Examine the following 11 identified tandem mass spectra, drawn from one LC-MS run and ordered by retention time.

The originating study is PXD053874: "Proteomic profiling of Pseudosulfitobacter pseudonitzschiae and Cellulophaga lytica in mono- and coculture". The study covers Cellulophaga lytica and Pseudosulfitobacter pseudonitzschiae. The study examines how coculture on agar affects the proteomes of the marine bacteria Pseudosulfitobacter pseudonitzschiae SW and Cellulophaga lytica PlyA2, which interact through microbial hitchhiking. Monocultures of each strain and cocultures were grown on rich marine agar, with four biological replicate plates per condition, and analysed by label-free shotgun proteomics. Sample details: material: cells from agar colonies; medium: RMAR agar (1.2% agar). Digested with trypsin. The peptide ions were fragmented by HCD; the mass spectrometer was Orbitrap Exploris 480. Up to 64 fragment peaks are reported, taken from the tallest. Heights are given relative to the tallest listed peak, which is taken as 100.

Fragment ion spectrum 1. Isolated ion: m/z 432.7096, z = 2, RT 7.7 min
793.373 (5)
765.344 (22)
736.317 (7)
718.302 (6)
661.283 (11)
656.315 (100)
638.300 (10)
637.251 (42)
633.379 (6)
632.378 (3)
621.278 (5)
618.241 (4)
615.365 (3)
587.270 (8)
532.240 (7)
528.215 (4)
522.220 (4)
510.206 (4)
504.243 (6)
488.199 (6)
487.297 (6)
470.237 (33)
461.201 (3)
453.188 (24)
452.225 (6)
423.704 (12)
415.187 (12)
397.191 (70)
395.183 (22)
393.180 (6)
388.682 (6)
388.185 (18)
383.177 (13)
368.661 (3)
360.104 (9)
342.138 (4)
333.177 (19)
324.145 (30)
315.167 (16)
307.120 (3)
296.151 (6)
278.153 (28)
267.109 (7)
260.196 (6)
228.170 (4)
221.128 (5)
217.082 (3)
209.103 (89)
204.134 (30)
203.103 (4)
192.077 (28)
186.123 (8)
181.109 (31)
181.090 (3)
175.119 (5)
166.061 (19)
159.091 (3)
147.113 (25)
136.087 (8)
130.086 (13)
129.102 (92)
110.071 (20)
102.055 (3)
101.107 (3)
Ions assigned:
101.107  immonium K
102.055  immonium E
110.071  immonium H
129.102  y1-H2O
130.086  y1-NH3
147.113  y1
159.091  immonium W
181.109  a2
186.123  y2-H2O
204.134  y2
209.103  b2
267.109  int(HE)
296.151  int(HW-CO)
315.167  y3-H2O
324.145  int(HW)
333.177  y3
388.185  y6-H2O^2
395.183  b3
397.191  y6^2
423.704  precursor-H2O^2
452.225  y4-H2O
453.188  int(WHE)
461.201  int(HWH)
470.237  y4
504.243  a4
510.206  int(WHEG)
532.240  b4
638.300  y5-H2O
656.315  y5
661.283  b5
718.302  b6
793.373  y6
Possible identities:
  AHWHEGK: high
PTMs: none
Explained intensity: 72%
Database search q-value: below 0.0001
Protein's organism: Cellulophaga lytica

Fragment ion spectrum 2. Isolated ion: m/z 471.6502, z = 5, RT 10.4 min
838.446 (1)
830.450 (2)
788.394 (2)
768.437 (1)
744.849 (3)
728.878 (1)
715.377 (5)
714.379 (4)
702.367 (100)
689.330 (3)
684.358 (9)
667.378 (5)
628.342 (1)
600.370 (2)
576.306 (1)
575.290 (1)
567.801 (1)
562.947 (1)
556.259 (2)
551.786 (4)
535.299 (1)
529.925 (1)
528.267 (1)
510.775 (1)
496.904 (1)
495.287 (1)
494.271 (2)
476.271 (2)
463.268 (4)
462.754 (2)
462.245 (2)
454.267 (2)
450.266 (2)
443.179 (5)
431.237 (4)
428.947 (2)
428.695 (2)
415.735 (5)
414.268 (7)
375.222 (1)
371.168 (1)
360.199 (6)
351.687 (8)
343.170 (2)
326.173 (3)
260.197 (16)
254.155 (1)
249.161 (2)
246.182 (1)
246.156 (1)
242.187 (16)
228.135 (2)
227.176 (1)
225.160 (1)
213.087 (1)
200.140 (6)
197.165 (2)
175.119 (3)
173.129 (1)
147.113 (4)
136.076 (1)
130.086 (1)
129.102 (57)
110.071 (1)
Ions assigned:
175.119  y1
246.156  y2
343.170  b3
360.199  y3
431.237  y4
494.271  y10^2
510.775  b9-NH3^2
535.299  b5-H2O
551.786  y11^2
567.801  b10-NH3^2
575.290  y6
576.306  b10^2
684.358  b12^2
689.330  y7
788.394  y8
Possible identities:
  EGRPIKIENNTDAKVNGSANAR: fairly high
PTMs: none
Explained intensity: 13%
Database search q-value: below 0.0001
Protein's organism: Cellulophaga lytica

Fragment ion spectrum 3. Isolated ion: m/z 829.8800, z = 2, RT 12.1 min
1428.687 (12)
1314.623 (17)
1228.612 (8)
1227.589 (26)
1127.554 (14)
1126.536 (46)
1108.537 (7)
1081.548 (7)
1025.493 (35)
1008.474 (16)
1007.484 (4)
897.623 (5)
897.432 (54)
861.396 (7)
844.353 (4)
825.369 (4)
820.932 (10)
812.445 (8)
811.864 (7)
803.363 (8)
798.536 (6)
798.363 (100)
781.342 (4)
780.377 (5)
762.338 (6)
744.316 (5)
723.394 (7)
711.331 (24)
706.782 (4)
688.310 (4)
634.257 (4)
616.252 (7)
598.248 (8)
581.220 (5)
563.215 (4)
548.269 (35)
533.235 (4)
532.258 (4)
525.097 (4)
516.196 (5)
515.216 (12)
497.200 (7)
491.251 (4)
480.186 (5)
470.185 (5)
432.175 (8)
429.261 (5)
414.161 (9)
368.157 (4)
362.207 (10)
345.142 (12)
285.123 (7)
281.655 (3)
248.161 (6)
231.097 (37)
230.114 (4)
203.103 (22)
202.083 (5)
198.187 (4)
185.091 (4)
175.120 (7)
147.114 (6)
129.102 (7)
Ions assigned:
129.102  y1-H2O
147.114  y1
202.083  int(NS)
203.103  a2
230.114  int(TQ)
231.097  b2
248.161  y2
345.142  b3
362.207  y3
414.161  b4-H2O
432.175  b4
491.251  y4
515.216  b5-H2O
516.196  b5-NH3
548.269  y5
616.252  b6-H2O
634.257  b6
711.331  y6
744.316  b7-H2O
762.338  b7
781.342  y7-NH3
798.363  y7
861.396  b8
897.432  y8
1007.484  y9-H2O
1008.474  y9-NH3
1025.493  y9
1108.537  y10-H2O
1126.536  y10
1227.589  y11
1314.623  y12
1428.687  y13
Possible identities:
  TENSTTQVSYGENTK: high
PTMs: none
Explained intensity: 75%
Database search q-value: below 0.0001
Protein's organism: Cellulophaga lytica

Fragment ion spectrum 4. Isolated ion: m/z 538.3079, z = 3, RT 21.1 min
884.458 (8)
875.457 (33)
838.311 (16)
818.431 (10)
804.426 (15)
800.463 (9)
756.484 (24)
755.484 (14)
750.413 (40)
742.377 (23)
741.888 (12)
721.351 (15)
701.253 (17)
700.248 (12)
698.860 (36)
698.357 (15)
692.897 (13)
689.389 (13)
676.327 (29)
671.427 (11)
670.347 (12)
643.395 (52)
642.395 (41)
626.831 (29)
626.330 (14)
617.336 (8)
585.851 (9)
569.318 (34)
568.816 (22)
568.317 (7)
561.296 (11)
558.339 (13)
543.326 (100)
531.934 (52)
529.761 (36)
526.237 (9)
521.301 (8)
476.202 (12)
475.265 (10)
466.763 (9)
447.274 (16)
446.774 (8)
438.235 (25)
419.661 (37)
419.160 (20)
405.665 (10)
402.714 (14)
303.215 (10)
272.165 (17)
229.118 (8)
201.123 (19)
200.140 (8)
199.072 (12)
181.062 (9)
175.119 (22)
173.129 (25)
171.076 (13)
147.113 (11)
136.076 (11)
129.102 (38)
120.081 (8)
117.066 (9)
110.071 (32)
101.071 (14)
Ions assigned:
101.071  immonium Q
175.119  y1
201.123  a2
229.118  b2
558.339  y5
585.851  y10^2
671.427  y6
692.897  y12^2
750.413  y13^2
800.463  y7
Possible identities:
  IDVDKNKELAQALR: fairly high
PTMs: none
Explained intensity: 13%
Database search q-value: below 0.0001
Protein's organism: Cellulophaga lytica

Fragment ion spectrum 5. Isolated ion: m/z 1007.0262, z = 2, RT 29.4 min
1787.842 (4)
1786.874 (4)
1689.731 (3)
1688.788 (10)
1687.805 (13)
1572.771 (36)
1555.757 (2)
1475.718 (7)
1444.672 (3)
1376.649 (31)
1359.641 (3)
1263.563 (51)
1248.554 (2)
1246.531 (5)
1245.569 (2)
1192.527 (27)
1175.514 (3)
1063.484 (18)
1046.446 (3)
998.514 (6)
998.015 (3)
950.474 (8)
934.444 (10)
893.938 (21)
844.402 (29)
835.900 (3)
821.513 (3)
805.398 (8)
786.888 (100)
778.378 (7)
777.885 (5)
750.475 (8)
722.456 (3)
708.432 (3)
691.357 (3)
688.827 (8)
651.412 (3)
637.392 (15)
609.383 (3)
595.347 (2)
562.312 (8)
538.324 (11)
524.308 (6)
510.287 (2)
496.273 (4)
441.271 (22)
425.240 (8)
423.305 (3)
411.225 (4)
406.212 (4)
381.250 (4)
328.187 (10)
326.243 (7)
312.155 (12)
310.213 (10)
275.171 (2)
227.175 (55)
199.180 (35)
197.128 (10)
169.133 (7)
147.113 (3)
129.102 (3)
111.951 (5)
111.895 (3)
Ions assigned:
129.102  y1-H2O
147.113  y1
169.133  int(PV-CO)
197.128  int(PV)
199.180  a2
227.175  b2
275.171  y2
310.213  int(PVL)
312.155  int(VDP)
326.243  b3
328.187  int(LVD)
381.250  int(PVLA)
406.212  y3
411.225  int(VDPV)
425.240  int(LVDP)
441.271  b4
538.324  b5
562.312  y4
637.392  b6
688.827  y11^2
691.357  y5
750.475  b7
777.885  y13-H2O^2
778.378  y13-NH3^2
786.888  y13^2
805.398  y6
821.513  b8
844.402  y14^2
893.938  y15^2
934.444  y7
950.474  y16^2
998.015  precursor-H2O^2
998.514  precursor-NH3^2
1063.484  y8
1192.527  y9
1246.531  y10-NH3
1263.563  y10
1376.649  y11
1475.718  y12
1555.757  y13-NH3
1572.771  y13
1687.805  y14
1786.874  y15
Possible identities:
  ILVDPVLAEEENERMQK: high
PTMs: none
Explained intensity: 90%
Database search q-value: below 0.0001
Protein's organism: Cellulophaga lytica

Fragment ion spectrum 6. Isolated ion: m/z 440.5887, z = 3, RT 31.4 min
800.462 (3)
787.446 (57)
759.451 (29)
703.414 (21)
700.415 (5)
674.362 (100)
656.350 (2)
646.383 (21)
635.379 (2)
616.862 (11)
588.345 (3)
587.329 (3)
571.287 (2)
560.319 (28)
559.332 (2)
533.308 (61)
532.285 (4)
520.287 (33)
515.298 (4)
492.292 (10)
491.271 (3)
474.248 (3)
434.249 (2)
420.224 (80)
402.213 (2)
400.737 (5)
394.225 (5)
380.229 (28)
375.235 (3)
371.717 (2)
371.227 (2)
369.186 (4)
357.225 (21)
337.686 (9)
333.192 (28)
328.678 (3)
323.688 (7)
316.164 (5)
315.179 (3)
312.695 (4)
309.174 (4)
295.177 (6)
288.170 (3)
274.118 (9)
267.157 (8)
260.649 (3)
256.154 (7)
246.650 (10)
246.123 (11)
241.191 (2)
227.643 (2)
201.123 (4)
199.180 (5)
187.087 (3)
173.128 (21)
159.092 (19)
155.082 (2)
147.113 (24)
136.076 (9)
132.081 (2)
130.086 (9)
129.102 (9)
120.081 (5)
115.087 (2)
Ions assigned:
129.102  y1-H2O
130.086  y1-NH3
136.076  immonium Y
147.113  y1
155.082  int(PG)
159.092  immonium W
173.128  a2
201.123  b2
246.123  int(SW-CO)
260.649  b4^2
267.157  y4^2
274.118  int(SW)
309.174  b5^2
315.179  y2-H2O
316.164  y2-NH3
328.678  b6-H2O^2
333.192  y2
337.686  b6^2
357.225  b3
371.227  int(GLIS)
394.225  b7^2
400.737  y7^2
402.213  y3-H2O
420.224  y3
474.248  int(RYPG)
492.292  a4
515.298  y4-H2O
520.287  b4
533.308  y4
560.319  y9^2
587.329  b10^2
616.862  y10^2
656.350  b6-H2O
674.362  b6
703.414  y6
759.451  a7
787.446  b7
800.462  y7
Possible identities:
  SLRYPGLISWK: high
PTMs: none
Explained intensity: 83%
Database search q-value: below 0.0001
Protein's organism: Cellulophaga lytica

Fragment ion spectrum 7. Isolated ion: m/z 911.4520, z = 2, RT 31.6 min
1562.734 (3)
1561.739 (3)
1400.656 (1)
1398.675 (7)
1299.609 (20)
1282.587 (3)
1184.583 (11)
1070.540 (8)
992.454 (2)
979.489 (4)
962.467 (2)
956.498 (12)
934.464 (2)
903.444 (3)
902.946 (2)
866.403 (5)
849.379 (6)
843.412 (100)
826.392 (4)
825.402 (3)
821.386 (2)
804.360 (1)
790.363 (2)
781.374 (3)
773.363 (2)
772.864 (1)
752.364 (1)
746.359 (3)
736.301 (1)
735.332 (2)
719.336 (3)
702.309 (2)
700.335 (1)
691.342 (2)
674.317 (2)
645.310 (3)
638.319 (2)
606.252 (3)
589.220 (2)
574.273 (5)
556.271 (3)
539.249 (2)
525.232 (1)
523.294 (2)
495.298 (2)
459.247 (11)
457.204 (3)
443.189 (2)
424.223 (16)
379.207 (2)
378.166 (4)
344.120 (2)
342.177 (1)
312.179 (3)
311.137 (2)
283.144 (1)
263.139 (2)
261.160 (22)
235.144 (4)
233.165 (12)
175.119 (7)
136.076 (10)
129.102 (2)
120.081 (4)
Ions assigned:
120.081  immonium F
136.076  immonium Y
175.119  y1
233.165  a2
235.144  int(YV-CO)
261.160  b2
263.139  int(YV)
283.144  int(FY-CO)
311.137  int(FY)
312.179  y2
342.177  int(NNI)
344.120  int(DNN)
378.166  int(YVD)
424.223  b3
443.189  int(VDNN)
457.204  int(DNNI)
459.247  y3
495.298  a4
523.294  b4
525.232  int(FYVD)
574.273  y4
638.319  b5
645.310  y5
735.332  b6-NH3
746.359  y6
752.364  b6
772.864  y13-NH3^2
773.363  y13-NH3^2+i
781.374  y13^2
825.402  y7-H2O
826.392  y7-NH3
843.412  y7
849.379  b7-NH3
866.403  b7
956.498  y8
962.467  b8-NH3
979.489  b8
1070.540  y9
1184.583  y10
1282.587  y11-NH3
1299.609  y11
1398.675  y12
1561.739  y13
1562.734  y13+i
Possible identities:
  LFYVDNNIPTADFHR: high
PTMs: none
Explained intensity: 89%
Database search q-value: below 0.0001
Protein's organism: Cellulophaga lytica

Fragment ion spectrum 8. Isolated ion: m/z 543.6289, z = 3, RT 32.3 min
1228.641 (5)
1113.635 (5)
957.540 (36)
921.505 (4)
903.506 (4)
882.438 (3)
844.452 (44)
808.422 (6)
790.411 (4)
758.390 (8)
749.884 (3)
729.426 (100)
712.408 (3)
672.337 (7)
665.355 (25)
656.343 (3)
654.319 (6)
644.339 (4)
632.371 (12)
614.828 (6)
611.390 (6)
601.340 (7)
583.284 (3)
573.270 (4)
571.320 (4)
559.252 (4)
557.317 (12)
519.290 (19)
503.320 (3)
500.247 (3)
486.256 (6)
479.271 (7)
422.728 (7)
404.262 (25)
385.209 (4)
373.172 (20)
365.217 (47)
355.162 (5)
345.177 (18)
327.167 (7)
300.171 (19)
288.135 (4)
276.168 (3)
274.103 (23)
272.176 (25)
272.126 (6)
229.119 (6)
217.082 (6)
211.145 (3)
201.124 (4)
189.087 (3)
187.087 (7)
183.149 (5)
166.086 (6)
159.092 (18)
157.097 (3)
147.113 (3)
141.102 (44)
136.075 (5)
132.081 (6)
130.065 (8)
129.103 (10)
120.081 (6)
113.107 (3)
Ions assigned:
129.103  y1-H2O
147.113  y1
157.097  int(GV)
159.092  immonium W
183.149  int(PL-CO)
189.087  int(TD-CO)
201.124  int(ID-CO)
211.145  int(PL)
217.082  int(TD)
229.119  int(ID)
272.126  int(DGV)
272.176  a2
274.103  int(TDG)
288.135  int(WT)
300.171  b2
365.217  y6^2
373.172  int(TDGV)
385.209  int(DGVI)
404.262  y3
422.728  y7^2
479.271  y8^2
519.290  y4
557.317  y10^2
573.270  b5
614.828  y11^2
632.371  y5
644.339  a6
654.319  b6-H2O
656.343  y12-H2O^2
665.355  y12^2
672.337  b6
729.426  y6
749.884  y13-NH3^2
758.390  y13^2
844.452  y7
882.438  b8-H2O
957.540  y8
1113.635  y10
Possible identities:
  IWTDGVIDPLDTRK: high
PTMs: none
Explained intensity: 75%
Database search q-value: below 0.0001
Protein's organism: Cellulophaga lytica

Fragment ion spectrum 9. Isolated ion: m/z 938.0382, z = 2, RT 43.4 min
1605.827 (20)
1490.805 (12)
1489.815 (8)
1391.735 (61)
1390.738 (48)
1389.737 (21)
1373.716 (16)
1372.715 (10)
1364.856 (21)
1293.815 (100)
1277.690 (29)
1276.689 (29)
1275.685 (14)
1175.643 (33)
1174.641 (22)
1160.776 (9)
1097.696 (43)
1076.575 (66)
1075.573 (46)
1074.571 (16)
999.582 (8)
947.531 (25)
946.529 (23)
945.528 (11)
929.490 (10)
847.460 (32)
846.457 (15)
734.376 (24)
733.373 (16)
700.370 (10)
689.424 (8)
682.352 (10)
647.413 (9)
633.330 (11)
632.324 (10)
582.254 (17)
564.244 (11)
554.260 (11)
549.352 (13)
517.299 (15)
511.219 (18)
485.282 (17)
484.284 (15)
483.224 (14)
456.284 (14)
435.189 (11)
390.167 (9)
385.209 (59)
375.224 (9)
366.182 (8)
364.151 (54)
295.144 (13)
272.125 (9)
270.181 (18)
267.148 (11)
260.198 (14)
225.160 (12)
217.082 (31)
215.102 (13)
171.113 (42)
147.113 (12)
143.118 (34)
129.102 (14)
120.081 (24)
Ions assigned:
120.081  immonium F
217.082  b2
364.151  b3
366.182  int(FFA)
483.224  a4
511.219  b4
549.352  y10^2
554.260  a5
564.244  b5-H2O
582.254  b5
647.413  y12^2
689.424  y6
1097.696  y10
1293.815  y12
1364.856  y13
Possible identities:
  SEFFAPVPVLVLSVKKD: fairly high
PTMs: none
Explained intensity: 28%
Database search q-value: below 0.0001
Protein's organism: Cellulophaga lytica
Probably co-isolated: GLVDVNTVEVLTDAADIK, 2+, precursor 936.50. Ions: y1 147.113, b2 171.113, y2 260.198, b3 270.181, y3 375.224, b4 385.209, y5 517.299, y6 632.324, y7 733.373, y8 846.457, y9 945.528, y10 1074.571

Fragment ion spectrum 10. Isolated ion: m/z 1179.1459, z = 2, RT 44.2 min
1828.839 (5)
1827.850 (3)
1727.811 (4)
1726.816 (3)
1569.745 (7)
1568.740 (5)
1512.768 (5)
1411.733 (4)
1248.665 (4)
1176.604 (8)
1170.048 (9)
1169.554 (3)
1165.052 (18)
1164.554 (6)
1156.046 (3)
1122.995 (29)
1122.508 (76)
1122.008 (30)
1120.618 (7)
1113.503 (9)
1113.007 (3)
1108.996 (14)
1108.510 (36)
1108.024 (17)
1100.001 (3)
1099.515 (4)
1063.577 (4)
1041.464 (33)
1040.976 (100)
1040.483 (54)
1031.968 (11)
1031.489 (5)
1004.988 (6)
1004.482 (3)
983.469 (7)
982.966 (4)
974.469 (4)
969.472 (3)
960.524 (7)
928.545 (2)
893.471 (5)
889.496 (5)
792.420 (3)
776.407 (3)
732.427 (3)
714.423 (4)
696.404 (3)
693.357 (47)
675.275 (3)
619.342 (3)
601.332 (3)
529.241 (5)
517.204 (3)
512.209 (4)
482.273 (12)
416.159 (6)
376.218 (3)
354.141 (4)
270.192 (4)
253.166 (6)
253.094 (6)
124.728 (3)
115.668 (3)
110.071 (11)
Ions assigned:
376.218  y4
601.332  b6-H2O
619.342  b6
693.357  y7
714.423  b7-H2O
732.427  b7
792.420  y8
893.471  y9
928.545  b9-H2O
1063.577  y11
1248.665  y13
1411.733  y14
1512.768  y15
Possible identities:
  IVFTASLLTYQGGITVPGYAASK: fairly high
PTMs: none
Explained intensity: 13%
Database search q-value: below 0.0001
Protein's organism: Cellulophaga lytica

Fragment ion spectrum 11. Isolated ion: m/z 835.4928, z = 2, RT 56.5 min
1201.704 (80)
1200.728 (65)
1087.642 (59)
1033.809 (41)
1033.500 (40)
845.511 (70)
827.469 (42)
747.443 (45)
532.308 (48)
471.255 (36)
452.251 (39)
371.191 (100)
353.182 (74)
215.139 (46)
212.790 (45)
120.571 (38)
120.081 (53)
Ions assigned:
215.139  a2
353.182  b3-H2O
371.191  b3
452.251  b4-H2O
532.308  y5
845.511  y8
1087.642  y10
1200.728  y11
Possible identities:
  ELQVLELVLTGLTNK: fairly high
PTMs: none
Explained intensity: 54%
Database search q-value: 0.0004
Protein's organism: Cellulophaga lytica